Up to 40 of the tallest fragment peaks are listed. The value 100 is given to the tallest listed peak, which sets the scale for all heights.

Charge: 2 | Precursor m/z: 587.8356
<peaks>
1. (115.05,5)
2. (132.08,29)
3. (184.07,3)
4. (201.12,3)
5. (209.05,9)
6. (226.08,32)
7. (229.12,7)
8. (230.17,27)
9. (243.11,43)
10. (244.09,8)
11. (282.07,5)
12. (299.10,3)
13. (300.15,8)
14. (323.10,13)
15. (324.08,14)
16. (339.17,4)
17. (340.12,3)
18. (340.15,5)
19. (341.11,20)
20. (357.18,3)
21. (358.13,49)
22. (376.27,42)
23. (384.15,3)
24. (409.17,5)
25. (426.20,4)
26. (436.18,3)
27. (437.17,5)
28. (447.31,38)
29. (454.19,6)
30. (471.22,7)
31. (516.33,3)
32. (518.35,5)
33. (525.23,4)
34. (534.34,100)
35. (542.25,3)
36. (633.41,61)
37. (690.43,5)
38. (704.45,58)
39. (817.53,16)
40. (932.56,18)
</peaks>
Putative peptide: NQDLAVSAK[+229.1629] (confidence 0.99)
Modifications: a TMT 6/10/11-plex tag on K9 | Calculated mass: 1173.6556 Da | Source protein: AAA+ ATPase domain-containing protein (CHLRE_11g476050v5, A0A2K3D8D3) | Location: 1585-1593 | Measured neutral mass: 1173.657 Da
Explained peaks: 201.12 int DL-CO, 226.08 b2-NH3, 229.12 int DL, 230.17 cleaved tag, 243.11 b2, 244.09 int QD, 300.15 int DLA, 340.12 b3-H2O, 341.11 b3-NH3, 357.18 int QDL, 358.13 b3, 376.27 y1, 447.31 y2, 454.19 b4-NH3, 471.22 b4, 516.33 y3-H2O, 525.23 b5-NH3, 534.34 y3, 542.25 b5, 633.41 y4, 704.45 y5, 817.53 y6, 932.56 y7

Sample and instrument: Sampled organism(s): Chlamydomonas reinhardtii. Conditions of this sample: method: TMT 6-plex, Q Exactive Plus. Enzyme: trypsin. Fragmentation | HCD.